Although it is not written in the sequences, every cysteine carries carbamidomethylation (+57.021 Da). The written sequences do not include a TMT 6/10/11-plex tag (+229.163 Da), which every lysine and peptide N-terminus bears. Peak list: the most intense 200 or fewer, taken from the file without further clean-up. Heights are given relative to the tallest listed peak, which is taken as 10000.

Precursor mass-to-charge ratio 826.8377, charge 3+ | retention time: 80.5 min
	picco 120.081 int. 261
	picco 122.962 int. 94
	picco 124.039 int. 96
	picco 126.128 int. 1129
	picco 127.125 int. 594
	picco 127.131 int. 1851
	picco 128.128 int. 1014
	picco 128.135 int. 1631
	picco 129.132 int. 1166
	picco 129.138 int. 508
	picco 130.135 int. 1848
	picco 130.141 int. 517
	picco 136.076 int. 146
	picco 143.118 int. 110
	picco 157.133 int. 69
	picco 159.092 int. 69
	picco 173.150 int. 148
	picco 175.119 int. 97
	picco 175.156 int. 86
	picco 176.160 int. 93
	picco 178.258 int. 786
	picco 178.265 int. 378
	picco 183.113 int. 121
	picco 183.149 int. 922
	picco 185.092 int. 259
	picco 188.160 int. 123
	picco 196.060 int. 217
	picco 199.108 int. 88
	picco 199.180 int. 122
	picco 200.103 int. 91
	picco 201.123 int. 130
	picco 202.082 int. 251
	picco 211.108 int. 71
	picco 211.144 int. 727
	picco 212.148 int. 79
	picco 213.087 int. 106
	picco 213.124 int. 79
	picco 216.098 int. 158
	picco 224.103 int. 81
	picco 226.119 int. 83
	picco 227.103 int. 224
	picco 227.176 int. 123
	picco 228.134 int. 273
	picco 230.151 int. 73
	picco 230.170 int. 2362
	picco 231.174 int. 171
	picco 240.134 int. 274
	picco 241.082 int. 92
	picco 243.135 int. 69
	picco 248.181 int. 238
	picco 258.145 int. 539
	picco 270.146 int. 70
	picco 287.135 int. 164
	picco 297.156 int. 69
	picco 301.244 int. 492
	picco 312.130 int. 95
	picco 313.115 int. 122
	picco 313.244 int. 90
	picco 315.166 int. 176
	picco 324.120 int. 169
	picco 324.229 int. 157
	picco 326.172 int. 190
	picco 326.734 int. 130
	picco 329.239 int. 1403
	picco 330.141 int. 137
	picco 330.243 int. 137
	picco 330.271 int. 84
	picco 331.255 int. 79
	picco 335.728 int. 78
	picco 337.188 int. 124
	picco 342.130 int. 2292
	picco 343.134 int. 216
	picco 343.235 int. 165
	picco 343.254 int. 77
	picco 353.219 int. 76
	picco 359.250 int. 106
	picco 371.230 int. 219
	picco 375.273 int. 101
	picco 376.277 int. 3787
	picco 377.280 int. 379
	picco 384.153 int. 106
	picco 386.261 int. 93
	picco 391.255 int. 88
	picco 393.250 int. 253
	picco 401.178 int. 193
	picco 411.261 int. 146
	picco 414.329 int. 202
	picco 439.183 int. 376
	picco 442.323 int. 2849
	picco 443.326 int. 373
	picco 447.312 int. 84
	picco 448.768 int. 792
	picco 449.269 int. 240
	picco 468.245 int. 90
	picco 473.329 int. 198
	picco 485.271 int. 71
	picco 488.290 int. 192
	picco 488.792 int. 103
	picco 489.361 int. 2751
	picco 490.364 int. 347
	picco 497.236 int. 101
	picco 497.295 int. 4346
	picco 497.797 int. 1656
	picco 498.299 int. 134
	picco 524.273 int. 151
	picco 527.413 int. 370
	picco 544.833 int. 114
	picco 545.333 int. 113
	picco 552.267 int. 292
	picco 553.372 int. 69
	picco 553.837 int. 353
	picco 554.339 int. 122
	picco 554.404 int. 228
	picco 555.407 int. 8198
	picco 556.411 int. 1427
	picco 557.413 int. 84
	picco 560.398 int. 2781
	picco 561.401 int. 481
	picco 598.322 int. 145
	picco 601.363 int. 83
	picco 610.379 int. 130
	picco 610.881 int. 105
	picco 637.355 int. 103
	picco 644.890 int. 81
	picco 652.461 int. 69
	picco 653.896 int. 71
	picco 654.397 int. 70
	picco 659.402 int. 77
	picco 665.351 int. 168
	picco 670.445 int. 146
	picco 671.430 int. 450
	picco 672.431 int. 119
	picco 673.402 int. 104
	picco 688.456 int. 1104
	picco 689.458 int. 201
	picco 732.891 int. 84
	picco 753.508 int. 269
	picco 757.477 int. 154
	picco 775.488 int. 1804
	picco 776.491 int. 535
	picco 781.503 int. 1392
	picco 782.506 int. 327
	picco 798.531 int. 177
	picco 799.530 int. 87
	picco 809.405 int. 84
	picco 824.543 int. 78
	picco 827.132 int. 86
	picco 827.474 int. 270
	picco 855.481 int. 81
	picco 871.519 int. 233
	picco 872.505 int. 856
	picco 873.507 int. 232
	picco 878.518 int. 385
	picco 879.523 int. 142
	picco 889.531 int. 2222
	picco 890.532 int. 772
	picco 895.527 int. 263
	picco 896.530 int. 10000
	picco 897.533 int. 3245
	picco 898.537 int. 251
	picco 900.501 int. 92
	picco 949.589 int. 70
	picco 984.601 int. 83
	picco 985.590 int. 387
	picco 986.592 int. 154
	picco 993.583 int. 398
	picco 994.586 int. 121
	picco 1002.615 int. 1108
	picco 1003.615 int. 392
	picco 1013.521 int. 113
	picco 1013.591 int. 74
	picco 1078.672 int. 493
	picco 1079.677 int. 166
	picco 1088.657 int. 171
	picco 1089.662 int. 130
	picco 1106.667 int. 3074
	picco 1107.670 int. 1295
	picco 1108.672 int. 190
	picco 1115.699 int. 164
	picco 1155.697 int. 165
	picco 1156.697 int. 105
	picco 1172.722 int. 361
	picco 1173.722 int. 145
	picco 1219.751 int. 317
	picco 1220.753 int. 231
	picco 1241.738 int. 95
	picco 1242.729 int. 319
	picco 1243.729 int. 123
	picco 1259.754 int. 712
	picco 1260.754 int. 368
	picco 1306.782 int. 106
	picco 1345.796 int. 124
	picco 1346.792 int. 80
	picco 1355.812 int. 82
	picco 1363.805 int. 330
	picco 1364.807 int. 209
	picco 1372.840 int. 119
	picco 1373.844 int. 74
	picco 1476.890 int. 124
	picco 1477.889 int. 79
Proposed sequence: VLLPEDPLISGLLNSQALK
Confidence: 99%
PTMs: only the fixed ones
Theoretical neutral mass: 2477.4875 Da
Error: +1.5 ppm
Cleavages seen: 18 of 18
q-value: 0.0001
Measured neutral mass: 2477.491 Da
Order not fixed by the main ion series: none
Interpreted peaks:
126.128,tag reporter
127.125,tag reporter
127.131,tag reporter
128.128,tag reporter
128.135,tag reporter
129.132,tag reporter
129.138,tag reporter
130.135,tag reporter
130.141,tag reporter
183.113,internal IS-18
183.149,internal LP-28
185.092,internal DP-28
199.108,internal PE-28
199.180,internal LL-28
200.103,internal QA
201.123,internal IS
202.082,internal NS
211.144,internal LP
212.148,internal LP iso1
213.087,internal DP
216.098,internal SQ
227.103,internal PE
227.176,internal LL
228.134,internal LN
230.170,cleaved tag
231.174,cleaved tag iso1
240.134,internal ISG-18
258.145,internal ISG
287.135,internal SQA
297.156,internal LNS-18
301.244,a(1)
312.130,internal NSQ-18
315.166,internal LNS
324.120,internal PED-18
324.229,internal LLP
326.172,internal DPL
329.239,b(1)
330.141,internal NSQ
330.243,b(1) iso1
342.130,internal PED
343.134,internal PED iso1
359.250,y(1)-17
371.230,internal LISG
376.277,y(1)
377.280,y(1) iso1
401.178,internal NSQA
411.261,internal PLIS
414.329,a(2)
439.183,internal PEDP
442.323,b(2)
443.326,b(2) iso1
489.361,y(2)
490.364,y(2) iso1
527.413,a(3)
552.267,internal PEDPL
555.407,b(3)
556.411,b(3) iso1
557.413,b(3) iso2
560.398,y(3)
561.401,y(3) iso1
652.461,b(4)
665.351,internal PEDPLI
670.445,y(4)-18
671.430,y(4)-17
672.431,y(4)-17 iso1
688.456,y(4)
689.458,y(4) iso1
753.508,a(5)
757.477,y(5)-18
775.488,y(5)
776.491,y(5) iso1
781.503,b(5)
782.506,b(5) iso1
871.519,y(6)-18
872.505,y(6)-17
873.507,y(6)-17 iso1
878.518,b(6)-18
879.523,b(6)-18 iso1
889.531,y(6)
890.532,y(6) iso1
896.530,b(6)
897.533,b(6) iso1
898.537,b(6) iso2
984.601,y(7)-18
985.590,y(7)-17
986.592,y(7)-17 iso1
993.583,b(7)
994.586,b(7) iso1
1002.615,y(7)
1003.615,y(7) iso1
1078.672,a(8)
1079.677,a(8) iso1
1088.657,b(8)-18
1089.662,b(8)-18 iso1
1106.667,b(8)
1107.670,b(8) iso1
1108.672,b(8) iso2
1115.699,y(8)
1155.697,y(9)-17
1156.697,y(9)-17 iso1
1172.722,y(9)
1173.722,y(9) iso1
1219.751,b(9)
1220.753,b(9) iso1
1241.738,y(10)-18
1242.729,y(10)-17
1243.729,y(10)-17 iso1
1259.754,y(10)
1260.754,y(10) iso1
1306.782,b(10)
1345.796,b(11)-18
1346.792,b(11)-18 iso1
1355.812,y(11)-17
1363.805,b(11)
1364.807,b(11) iso1
1372.840,y(11)
1373.844,y(11) iso1
1476.890,b(12)
1477.889,b(12) iso1

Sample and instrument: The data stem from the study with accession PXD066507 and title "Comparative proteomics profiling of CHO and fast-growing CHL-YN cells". Organism: Cricetulus griseus. The peptides come from proteins digested with trypsin. Data were collected with HCD fragmentation on Orbitrap Fusion Lumos.